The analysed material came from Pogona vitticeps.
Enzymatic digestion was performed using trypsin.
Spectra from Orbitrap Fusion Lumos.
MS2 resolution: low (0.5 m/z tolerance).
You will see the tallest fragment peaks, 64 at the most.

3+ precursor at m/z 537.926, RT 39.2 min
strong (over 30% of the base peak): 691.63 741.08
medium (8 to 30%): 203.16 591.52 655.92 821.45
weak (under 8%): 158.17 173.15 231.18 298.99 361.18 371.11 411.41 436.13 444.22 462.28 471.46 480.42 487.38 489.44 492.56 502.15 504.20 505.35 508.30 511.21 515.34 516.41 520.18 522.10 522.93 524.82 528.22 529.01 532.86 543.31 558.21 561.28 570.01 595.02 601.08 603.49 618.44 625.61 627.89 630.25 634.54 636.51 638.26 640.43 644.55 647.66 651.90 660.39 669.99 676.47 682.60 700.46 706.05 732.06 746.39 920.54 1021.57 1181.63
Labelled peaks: 158.17 (y1-NH3) | 203.16 (a2) | 231.18 (b2) | 411.41 (y7++) | 591.52 (y10++) | 655.92 (y11++) | 691.63 (y12++) | 741.08 (y13++) | 821.45 (y7) | 920.54 (y8) | 1021.57 (y9) | 1181.63 (y10)
Hits:
  MVAEC(+57.02)TVKGVTC(+57.02)TR (confidence 99%)
Formula: C64H114N20O22S3 | Intensity explained: 59% | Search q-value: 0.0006 | From protein: Myelin P2 protein-like (LOC110075877, A0A6J0TAP4) | Location: 114-127 | Order not fixed by the main ion series: K8-R14